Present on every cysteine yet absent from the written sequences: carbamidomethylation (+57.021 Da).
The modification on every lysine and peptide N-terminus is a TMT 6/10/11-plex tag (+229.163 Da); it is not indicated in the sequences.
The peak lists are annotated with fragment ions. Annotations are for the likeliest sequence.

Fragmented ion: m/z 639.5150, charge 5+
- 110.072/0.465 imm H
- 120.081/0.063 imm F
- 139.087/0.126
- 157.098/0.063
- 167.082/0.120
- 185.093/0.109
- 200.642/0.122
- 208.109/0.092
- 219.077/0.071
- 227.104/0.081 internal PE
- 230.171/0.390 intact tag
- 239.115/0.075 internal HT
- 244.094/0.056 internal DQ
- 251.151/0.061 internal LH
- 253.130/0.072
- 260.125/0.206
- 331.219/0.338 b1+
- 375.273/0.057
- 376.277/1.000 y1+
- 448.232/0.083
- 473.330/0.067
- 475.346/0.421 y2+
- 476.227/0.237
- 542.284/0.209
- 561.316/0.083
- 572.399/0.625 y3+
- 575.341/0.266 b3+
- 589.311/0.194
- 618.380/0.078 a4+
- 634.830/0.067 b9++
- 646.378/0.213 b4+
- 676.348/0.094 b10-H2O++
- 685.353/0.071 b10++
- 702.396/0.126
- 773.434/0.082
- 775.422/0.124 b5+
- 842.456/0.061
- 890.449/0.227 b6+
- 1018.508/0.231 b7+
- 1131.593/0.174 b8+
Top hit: TPFAEDQLHTVPERS[+79.9663]PENS[+79.9663]PPVK (0.85); else TPFAEDQLHT[+79.9663]VPERSPENS[+79.9663]PPVK (0.10); else TPFAEDQLHT[+79.9663]VPERS[+79.9663]PENSPPVK (0.05)
The doubt is over which residue is modified.
Modifications: phosphorylation on S15 and phosphorylation on S19
Formula: C129[13C]8H217N33[15N]2O48P2
Calculated mass: 3192.5300 Da
Intensity explained: 70%
Order taken from the database: P2-F3, V11-P20

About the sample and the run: The biological source of the sample is Mus musculus. Sample conditions: strain: C57BL/6J; material: pancreatic islets.